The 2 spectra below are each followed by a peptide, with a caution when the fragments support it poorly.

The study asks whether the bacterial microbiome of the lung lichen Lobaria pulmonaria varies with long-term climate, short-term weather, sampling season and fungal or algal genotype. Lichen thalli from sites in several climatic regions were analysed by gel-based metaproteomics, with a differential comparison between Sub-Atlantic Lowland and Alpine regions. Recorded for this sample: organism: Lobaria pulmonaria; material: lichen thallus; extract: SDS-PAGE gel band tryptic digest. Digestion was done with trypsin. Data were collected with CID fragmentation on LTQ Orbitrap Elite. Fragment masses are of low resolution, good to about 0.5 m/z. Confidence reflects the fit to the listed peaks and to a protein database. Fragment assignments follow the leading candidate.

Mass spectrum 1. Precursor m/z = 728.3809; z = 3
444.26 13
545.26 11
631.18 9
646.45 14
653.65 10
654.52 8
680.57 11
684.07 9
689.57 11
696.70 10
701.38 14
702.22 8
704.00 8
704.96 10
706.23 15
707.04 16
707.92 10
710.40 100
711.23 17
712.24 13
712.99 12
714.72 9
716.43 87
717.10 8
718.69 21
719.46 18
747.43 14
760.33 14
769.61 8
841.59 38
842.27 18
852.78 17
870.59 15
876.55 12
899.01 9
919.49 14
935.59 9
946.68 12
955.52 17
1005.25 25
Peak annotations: 444.26 y_4; 545.26 y_5; 646.45 y_6; 747.43 y_7; 876.55 y_8; 689.57 y_13++; 919.49 b_8; 769.61 b_14++; 870.59 b_16++; 899.01 b_17++; 955.52 b_18++; 1005.25 b_19++; 760.33 b_14-H2O++
Sequence: QHQIADLIGTTEETTTGIVR (prob. 99%)
Theoretical neutral mass: 2182.1230 Da

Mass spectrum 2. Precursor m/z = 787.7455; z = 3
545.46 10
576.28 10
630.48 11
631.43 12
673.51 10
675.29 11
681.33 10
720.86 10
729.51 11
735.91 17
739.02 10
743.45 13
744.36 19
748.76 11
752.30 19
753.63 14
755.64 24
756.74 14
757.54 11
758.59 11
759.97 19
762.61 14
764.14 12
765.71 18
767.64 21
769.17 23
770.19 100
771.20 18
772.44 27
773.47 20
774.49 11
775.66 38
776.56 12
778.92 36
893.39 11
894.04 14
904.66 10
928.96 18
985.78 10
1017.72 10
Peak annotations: 576.28 y_6; 775.66 y_8; 893.39 b_16++; 928.96 b_17++; 729.51 y_14++ or b_13++; 776.56 y_8 iso1
Sequence: M[+15.9949]ENTLGLEIIEVVEQAAIASSK (prob. 60%)